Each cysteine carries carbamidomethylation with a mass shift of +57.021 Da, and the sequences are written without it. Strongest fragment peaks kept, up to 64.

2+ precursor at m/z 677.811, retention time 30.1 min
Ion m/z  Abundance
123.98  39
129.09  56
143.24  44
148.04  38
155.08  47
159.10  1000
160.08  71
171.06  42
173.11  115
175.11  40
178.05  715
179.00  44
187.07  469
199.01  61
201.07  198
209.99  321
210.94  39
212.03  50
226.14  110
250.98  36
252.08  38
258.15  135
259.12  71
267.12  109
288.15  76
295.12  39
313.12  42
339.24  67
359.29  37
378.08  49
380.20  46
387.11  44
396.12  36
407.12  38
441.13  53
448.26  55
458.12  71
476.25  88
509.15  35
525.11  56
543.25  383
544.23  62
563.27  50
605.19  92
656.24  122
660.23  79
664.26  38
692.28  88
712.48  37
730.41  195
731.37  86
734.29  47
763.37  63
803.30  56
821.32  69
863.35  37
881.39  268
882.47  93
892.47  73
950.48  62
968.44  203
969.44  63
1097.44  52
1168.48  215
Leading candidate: SVAESPQLHEEE (0.99)
Molecular formula: C56H87N15O24
Intensity explained: 46%
Cleavages seen: 7 of 11
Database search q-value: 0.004
Observed mass: 1353.607 Da
Termini: one end was not made by the enzyme
Residues whose order the peaks leave open: S1-V2, P6-Q7, H9-E11
Assignments: [(148.04, "y1"), (543.25, "y4"), (656.24, "y5"), (881.39, "y7"), (968.44, "y8"), (1097.44, "y9"), (1168.48, "y10"), (187.07, "b2"), (258.15, "b3"), (387.11, "b4"), (525.11, "y4-H2O"), (863.35, "y7-H2O"), (950.48, "y8-H2O"), (159.10, "a2"), (359.29, "a4"), (544.23, "y4 iso1"), (882.47, "y7 iso1"), (969.44, "y8 iso1")]

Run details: enzyme=trypsin. Acquired with HCD fragmentation. Fragments were measured at unit resolution, so match them within 0.5 m/z.